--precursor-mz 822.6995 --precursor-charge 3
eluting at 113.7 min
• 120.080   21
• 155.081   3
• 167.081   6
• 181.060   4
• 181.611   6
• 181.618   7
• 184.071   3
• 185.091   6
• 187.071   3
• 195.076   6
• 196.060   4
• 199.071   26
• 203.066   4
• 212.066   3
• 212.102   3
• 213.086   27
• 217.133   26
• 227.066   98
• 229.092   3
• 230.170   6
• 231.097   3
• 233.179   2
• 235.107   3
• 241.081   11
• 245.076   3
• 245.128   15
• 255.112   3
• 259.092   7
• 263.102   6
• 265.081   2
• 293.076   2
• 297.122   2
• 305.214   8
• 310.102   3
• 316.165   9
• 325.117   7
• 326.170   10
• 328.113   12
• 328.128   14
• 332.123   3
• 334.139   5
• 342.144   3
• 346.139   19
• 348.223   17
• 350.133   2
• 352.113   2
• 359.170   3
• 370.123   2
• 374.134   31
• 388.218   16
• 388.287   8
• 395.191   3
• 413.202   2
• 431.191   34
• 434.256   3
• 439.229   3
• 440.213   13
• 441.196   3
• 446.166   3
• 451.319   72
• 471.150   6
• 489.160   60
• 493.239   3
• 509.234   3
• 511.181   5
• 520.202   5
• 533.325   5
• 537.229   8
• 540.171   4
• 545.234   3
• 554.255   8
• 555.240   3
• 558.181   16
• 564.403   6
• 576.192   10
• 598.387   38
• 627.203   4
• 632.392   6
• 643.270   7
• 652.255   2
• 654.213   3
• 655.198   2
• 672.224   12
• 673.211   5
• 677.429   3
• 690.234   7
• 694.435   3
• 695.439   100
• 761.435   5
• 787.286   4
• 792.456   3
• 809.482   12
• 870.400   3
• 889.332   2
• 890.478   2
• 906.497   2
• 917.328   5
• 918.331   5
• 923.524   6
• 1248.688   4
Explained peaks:
- F immonium, 120.080
- DP-CO internal, 185.091
- AD internal, 187.071
- DS internal, 203.066
- NP internal, 212.102
- DP internal, 213.086
- PF-CO internal, 217.133
- b2-H3PO4, 227.066
- NN internal, 229.092
- DF-CO internal, 235.107
- PF internal, 245.128
- DF internal, 263.102
- cleaved tag, 305.214
- PFA internal, 316.165
- PDL internal, 326.170
- DPD internal, 328.113
- FDS-H2O internal, 332.123
- FAD internal, 334.139
- y3++, 348.223
- FDS internal, 350.133
- NPF internal, 359.170
- b3-H3PO4, 374.134
- PFAD internal, 431.191
- LNNP internal, 439.229
- PDLN internal, 440.213
- DPDL internal, 441.196
- y1, 451.319
- b4-H3PO4, 489.160
- PDLNN internal, 554.255
- b5-H3PO4, 576.192
- y2, 598.387
- PFADPD internal, 643.270
- y3-H2O, 677.429
- b6-H3PO4, 690.234
- y3, 695.439
- b7-H3PO4, 787.286
- y4-NH3, 792.456
- y4, 809.482
- y5-NH3, 906.497
- y5, 923.524
- y8, 1248.688
Top candidate: [Acetyl]-S[Phospho]DFDSNPFADPDLNNPFK[TMTpro] (confidence 0.95)
Calculated mass: 2465.0749 Da; Error: +0.7 ppm; From protein: Secretory carrier-associated membrane protein 1 (SCAMP1, O15126); Organism: Homo sapiens; Stretches of unproven order: S1-D10, P11-L13

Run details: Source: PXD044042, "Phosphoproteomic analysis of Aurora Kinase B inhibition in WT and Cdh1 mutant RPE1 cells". organism=Homo sapiens. The sample: strain: RPE1; material: cells; tmt mix: wild type and Cdh1 mutant, barasertib and untreated. Digestion: trypsin. Spectra were recorded on Orbitrap Eclipse using HCD fragmentation.